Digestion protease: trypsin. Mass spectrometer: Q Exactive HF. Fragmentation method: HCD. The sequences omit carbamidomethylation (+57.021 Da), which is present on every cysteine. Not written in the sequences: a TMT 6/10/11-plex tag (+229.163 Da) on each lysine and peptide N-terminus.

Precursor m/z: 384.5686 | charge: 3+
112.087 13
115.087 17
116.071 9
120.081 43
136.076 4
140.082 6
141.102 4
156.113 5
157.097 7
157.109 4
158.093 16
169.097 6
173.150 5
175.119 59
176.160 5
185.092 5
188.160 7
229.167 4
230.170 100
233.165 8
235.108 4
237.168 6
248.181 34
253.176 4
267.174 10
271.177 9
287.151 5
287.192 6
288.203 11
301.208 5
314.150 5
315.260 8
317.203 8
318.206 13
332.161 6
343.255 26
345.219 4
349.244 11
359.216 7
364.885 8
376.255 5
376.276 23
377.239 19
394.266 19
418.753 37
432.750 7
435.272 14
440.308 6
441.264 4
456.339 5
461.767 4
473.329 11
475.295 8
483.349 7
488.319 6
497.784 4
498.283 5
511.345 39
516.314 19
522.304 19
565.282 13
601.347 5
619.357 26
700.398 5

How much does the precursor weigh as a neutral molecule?
It is 1150.684 Da, since (m/z − 1.00728) × 3 gives that value.

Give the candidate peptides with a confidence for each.
1. FRPSFIR (very strong)

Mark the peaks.
112.087 = Imm-R-NH3 | 120.081 = Imm-F | 157.109 = y1-H2O | 158.093 = y1-NH3 | 175.119 = y1 | 230.170 = intact tag | 267.174 = b2^2 | 271.177 = y2-NH3 | 288.203 = y2 | 314.150 = internal PSF-H2O | 332.161 = internal PSF | 349.244 = a1 | 359.216 = b4^2 | 377.239 = b1 | 432.750 = b5^2 | 435.272 = y3 | 516.314 = b2-NH3 | 522.304 = y4 | 601.347 = y5-H2O | 619.357 = y5 | 700.398 = b4-NH3

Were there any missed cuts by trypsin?
No, none.

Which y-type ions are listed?
y1, y2, y3, y4 and y5.

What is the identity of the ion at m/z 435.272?
That peak, m/z 435.272, is y3: the last 3 residues (FIR), charge 1+.